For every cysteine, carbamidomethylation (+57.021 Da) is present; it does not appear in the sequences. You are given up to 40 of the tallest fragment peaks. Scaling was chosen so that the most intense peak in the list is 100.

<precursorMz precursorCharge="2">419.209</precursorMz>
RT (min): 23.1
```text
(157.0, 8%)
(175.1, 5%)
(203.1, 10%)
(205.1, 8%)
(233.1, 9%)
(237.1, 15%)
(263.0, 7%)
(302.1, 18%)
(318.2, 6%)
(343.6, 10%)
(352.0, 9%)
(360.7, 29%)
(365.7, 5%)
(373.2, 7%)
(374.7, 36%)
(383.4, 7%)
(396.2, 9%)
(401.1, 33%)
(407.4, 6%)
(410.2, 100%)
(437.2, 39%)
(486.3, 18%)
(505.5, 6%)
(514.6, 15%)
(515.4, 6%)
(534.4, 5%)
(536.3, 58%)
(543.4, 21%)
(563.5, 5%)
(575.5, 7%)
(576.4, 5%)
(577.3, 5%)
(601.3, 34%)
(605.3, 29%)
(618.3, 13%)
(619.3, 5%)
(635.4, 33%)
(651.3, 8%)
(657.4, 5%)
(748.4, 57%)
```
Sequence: SDVVFDR (prob. 0.95)
PTMs: none
Elemental formula: C36H56N10O13
Calculated monoisotopic mass: 836.4028 Da
Share of listed intensity explained: 47%
Backbone bonds with an ion: 3 of 6
Protein's organism: Bacillus subtilis
Observed mass: 836.403 Da
Termini: one end was not made by the enzyme
Assignments:
- 437.2: y3
- 536.3: y4
- 635.4: y5
- 318.2: y5^2
- 203.1: b2
- 302.1: b3
- 401.1: b4
- 157.0: y1-18
- 618.3: y5-17
- 383.4: b4-18
- 373.2: a4
- 410.2: precursor-18^2
- 619.3: y5-17+i

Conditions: Sample species: Bacillus subtilis subsp. subtilis str. 168. The sample: strain: 168 trp+; material: cells (intracellular proteins); extract: Arg-C digest; method: LTQ Orbitrap Elite, CID. Note that fragmentation was by CID. Expect fragment mass errors of up to 0.5 m/z.